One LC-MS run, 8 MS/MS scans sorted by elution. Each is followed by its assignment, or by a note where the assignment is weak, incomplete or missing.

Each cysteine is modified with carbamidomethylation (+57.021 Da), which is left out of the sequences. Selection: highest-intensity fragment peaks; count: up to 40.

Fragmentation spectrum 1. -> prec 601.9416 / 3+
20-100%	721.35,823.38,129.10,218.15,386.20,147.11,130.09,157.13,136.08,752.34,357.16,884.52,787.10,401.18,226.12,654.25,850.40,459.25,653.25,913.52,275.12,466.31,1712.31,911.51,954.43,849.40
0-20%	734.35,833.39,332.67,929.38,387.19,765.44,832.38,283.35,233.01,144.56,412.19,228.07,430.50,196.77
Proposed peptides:
#1 ALHHYSNMEGPYQEK - 90%
Error: -0.9 ppm | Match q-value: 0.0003
Assignments:
  147.11 y1
  332.67 y5++
  721.35 y6
  850.40 y7
  459.25 b4
  823.38 b7
  412.19 b7++
  954.43 b8
  129.10 y1-H2O
  130.09 y1-NH3
  386.20 y3-H2O
  387.19 y3-NH3
  832.38 y7-H2O
  157.13 a2
  275.12 int HH
  136.08 Imm-Y

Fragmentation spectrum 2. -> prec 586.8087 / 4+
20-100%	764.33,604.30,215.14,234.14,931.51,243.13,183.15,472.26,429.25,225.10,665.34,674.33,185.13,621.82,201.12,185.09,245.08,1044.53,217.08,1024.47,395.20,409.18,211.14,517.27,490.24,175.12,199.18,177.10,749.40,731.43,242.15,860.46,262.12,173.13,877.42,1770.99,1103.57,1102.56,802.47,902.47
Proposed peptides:
#1 SPHSPVSPLLSPTASHSSVIESK - 90%
Error: -0.6 ppm | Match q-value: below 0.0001
Assignments:
  234.14 y2
  749.40 y7
  1044.53 y10
  621.82 y12++
  665.34 y13++
  185.09 b2
  409.18 b4
  395.20 b8++
  902.47 b9
  674.33 b7-H2O

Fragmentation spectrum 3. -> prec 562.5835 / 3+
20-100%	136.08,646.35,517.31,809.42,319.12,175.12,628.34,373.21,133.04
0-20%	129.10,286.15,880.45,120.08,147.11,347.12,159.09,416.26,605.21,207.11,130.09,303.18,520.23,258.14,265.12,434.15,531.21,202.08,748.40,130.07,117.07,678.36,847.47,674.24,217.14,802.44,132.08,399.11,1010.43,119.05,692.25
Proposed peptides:
#1 CWSGNSNAYETIQR - 99%
Error: +1.4 ppm | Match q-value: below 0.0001
Assignments:
  175.12 y1
  303.18 y2
  416.26 y3
  517.31 y4
  646.35 y5
  809.42 y6
  880.45 y7
  347.12 b2
  434.15 b3
  605.21 b5
  692.25 b6
  286.15 y2-NH3
  628.34 y5-H2O
  674.24 b6-H2O
  133.04 a1
  319.12 a2
  202.08 int NS
  136.08 Imm-Y
  159.09 Imm-W

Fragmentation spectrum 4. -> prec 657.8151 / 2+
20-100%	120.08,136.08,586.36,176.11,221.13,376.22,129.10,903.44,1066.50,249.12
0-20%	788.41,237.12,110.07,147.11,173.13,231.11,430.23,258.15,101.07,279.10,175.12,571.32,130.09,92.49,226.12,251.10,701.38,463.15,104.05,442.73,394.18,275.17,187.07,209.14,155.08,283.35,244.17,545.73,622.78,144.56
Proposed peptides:
#1 FTYDSDPITQK - 99%
Error: +1.3 ppm | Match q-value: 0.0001
Assignments:
  147.11 y1
  275.17 y2
  376.22 y3
  586.36 y5
  701.38 y6
  788.41 y7
  903.44 y8
  1066.50 y9
  249.12 b2
  129.10 y1-H2O
  130.09 y1-NH3
  258.15 y2-NH3
  231.11 b2-H2O
  394.18 b3-H2O
  221.13 a2
  251.10 int YD-CO
  279.10 int YD
  101.07 Imm-Q
  120.08 Imm-F
  136.08 Imm-Y

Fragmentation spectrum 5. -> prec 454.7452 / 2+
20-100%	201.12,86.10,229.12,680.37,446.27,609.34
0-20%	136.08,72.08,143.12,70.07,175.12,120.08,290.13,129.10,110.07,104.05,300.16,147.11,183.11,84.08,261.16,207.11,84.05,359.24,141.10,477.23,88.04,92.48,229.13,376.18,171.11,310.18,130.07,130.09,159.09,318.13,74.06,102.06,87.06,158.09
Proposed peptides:
#1 DLAYSLAR - 99%
Error: -0.5 ppm | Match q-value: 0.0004
Assignments:
  175.12 y1
  359.24 y3
  446.27 y4
  609.34 y5
  680.37 y6
  229.12 b2
  300.16 b3
  158.09 y1-NH3
  229.13 y2-NH3
  88.04 a1
  201.12 a2
  86.10 Imm-L/I
  136.08 Imm-Y

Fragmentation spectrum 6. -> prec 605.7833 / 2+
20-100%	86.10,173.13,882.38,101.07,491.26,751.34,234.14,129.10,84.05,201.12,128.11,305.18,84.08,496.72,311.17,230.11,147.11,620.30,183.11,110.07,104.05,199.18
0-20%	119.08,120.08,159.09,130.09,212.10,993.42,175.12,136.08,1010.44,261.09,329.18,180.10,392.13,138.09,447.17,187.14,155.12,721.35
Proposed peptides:
#1 VTQMMEWASK - 99%
Error: -0.1 ppm | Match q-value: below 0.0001
Assignments:
  147.11 y1
  234.14 y2
  305.18 y3
  491.26 y4
  620.30 y5
  751.34 y6
  882.38 y7
  1010.44 y8
  201.12 b2
  329.18 b3
  129.10 y1-H2O
  130.09 y1-NH3
  993.42 y8-NH3
  496.72 y8-H2O++
  183.11 b2-H2O
  311.17 b3-H2O
  173.13 a2
  212.10 int TQ-H2O
  230.11 int TQ
  261.09 int ME
  392.13 int MME
  447.17 int MEW
  84.05 Imm-E-H2O
  84.08 Imm-K-NH3
  101.07 Imm-Q
  104.05 Imm-M
  159.09 Imm-W

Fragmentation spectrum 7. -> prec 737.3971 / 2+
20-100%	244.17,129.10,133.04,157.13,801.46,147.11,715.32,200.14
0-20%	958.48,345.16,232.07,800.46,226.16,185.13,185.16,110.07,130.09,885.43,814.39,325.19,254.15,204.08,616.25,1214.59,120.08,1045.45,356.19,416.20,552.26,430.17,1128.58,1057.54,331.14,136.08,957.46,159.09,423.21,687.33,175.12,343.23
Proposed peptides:
#1 GVRDEALSELSGIK - 60%
#2 other - 40%
Assignments:
  147.11 y1
  957.46 b9
  1214.59 b12
  130.09 y1-NH3
  129.10 a2
Probably mixed in: ALCAVYEHWVPK, charge 2, m/z 736.87; its peaks: b2 185.13, y2 244.17, y3 343.23, b3 345.16, b4 416.20, y7 958.48, y8 1057.54

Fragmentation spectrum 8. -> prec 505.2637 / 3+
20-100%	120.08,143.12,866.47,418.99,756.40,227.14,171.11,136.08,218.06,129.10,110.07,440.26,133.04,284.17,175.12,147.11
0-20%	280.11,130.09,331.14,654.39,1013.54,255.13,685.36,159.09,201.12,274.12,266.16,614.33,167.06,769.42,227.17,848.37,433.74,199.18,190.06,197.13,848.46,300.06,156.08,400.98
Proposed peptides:
#1 GLLGCFPDTIGVHK - 99%
Error: -4.4 ppm | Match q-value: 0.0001
Assignments:
  147.11 y1
  284.17 y2
  440.26 y4
  654.39 y6
  769.42 y7
  866.47 y8
  433.74 y8++
  1013.54 y9
  171.11 b2
  129.10 y1-H2O
  130.09 y1-NH3
  266.16 y2-H2O
  848.46 y8-H2O
  143.12 a2
  190.06 int GC-CO
  199.18 int LL-CO
  218.06 int GC
  227.17 int LL
  331.14 int LGC
  110.07 Imm-H
  120.08 Imm-F
  133.04 Imm-C(cam)

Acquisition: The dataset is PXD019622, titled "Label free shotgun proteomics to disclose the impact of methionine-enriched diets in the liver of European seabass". Organism(s): Dicentrarchus labrax. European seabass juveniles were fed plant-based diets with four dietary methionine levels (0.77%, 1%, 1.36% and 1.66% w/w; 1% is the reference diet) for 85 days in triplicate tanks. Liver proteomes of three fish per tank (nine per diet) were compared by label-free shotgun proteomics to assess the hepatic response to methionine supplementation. The sample: material: liver; time: 85 days of feeding. Digestion protease: trypsin. The instrument in this experiment was Q Exactive.